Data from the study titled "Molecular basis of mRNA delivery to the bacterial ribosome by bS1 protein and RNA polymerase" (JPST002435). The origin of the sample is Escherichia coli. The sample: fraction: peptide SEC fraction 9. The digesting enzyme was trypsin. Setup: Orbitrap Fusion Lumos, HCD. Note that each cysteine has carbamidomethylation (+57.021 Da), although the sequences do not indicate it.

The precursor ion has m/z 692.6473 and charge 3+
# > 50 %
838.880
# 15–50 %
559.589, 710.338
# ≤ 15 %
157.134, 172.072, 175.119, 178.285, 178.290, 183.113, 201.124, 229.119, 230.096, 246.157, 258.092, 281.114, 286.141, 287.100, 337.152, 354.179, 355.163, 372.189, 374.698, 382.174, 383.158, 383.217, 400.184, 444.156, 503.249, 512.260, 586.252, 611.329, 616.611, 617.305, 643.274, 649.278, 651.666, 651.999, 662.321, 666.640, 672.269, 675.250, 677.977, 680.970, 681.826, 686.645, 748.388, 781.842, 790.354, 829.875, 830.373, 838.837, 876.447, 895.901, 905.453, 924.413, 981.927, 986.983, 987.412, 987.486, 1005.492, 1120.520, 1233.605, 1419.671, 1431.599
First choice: LDGNPCGELDEQHVEHAR (near certain)
Theoretical neutral mass: 2074.9127 Da
Bonds covered: 17 of 17
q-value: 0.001
Taxon: Escherichia coli
Precursor neutral mass: 2074.920 Da
Residues the ladder does not order: none
What each peak is: y_14(2+) 838.880, y_12(2+) 710.338, y_16(2+) 924.413, b_4 400.184, y_13(2+) 790.354, b_2 229.119, parent-18(3+) 686.645, y_17(2+) 981.927, y_4 512.260, a_2 201.124, y_10(2+) 617.305, y_14-17(2+) 830.373, y_9 1120.520, y_8 1005.492, y_3 383.217, y_12 1419.671, a_4 372.189, y_15(2+) 895.901, b_3 286.141, int(PC) 258.092, y_5 611.329, y_14-18(2+) 829.875, y_6 748.388, b_4-18 382.174, int(DGN) 287.100, y_13-17(2+) 781.842, y_8-18 987.486, y_8(2+) 503.249, y_7 876.447, y_16(3+) 616.611, int(PCGELD) 672.269, y_10 1233.605, int(PCGE) 444.156, b_4-17 383.158, int(GN) 172.072, y_6(2+) 374.698, y_11(2+) 681.826, y_1 175.119, int(PC-28) 230.096, y_2 246.157